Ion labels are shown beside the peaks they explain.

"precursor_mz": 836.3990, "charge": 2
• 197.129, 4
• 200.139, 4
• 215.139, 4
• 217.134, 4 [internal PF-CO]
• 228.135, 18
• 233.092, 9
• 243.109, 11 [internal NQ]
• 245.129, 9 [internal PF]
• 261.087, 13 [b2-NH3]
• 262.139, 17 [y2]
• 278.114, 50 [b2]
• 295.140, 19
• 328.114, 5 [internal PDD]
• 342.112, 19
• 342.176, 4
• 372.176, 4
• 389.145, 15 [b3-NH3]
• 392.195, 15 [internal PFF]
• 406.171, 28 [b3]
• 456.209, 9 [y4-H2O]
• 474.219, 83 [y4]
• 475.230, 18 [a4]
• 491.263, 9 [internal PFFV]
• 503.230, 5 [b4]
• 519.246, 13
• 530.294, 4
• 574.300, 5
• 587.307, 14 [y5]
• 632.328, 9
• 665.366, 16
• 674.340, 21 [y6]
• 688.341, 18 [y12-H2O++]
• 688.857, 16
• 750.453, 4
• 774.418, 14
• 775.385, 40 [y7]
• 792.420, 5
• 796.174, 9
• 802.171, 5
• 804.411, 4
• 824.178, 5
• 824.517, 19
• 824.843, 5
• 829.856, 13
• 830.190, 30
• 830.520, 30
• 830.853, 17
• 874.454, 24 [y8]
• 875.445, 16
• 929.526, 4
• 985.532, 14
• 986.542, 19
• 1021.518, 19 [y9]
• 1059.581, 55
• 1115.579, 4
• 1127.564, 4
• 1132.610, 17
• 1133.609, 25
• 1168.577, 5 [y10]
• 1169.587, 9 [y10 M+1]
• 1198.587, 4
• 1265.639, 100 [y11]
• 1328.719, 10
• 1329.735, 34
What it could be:
#1 YNQPFFVTSLPDDK via the M+1 peak (confidence 85%)
#2 YNQ[Deamidated]PFFVTSLPDDK (confidence 5%)
Modifications: none
Molecular formula: C78H111N17O24
Theoretical neutral mass: 1669.7988 Da
Intensity explained: 51%
Measured neutral mass: 1670.783 Da (M+1 peak)
Residues whose order the peaks leave open: Y1-N2, P11-D12, D13-K14

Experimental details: The sample was obtained from Homo sapiens. Experimental condition: material: cell lysate tryptic digest; method: 1D RP UHPLC-MS/MS, 600 min gradient. The digest was prepared with trypsin. Fragmentation = HCD.